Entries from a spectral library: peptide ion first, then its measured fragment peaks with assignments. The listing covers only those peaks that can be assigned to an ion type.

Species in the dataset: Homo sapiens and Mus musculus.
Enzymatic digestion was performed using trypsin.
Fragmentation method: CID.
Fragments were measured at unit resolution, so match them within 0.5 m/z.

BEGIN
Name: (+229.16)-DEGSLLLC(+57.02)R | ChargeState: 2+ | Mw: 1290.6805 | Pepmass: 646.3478
Mass;intensity [%];assignment
345.0;54;b1
474.2;43;y8²⁺ or b2
637.4;100;precursor-H2O²⁺
731.3;54;b5
818.2;50;y7
819.4;26;y7 iso1
844.2;62;b6
845.0;41;b6 iso1
947.3;54;y8
957.4;31;b7
958.4;24;b7 iso1
1117.4;18;b8
END
Certainty: near certain

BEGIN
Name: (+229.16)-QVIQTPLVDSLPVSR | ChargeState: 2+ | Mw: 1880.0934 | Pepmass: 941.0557
Mass;intensity [%];assignment
358.1;34;b1
457.2;39;b2
570.3;34;b3
571.2;21;y5
658.2;100;y6
698.3;46;b4
699.3;26;b4 iso1
755.3;16;y7-H2O
799.3;48;b5
932.4;32;precursor-H2O²⁺
1082.5;46;y10
1223.5;47;b9
END
Certainty: near certain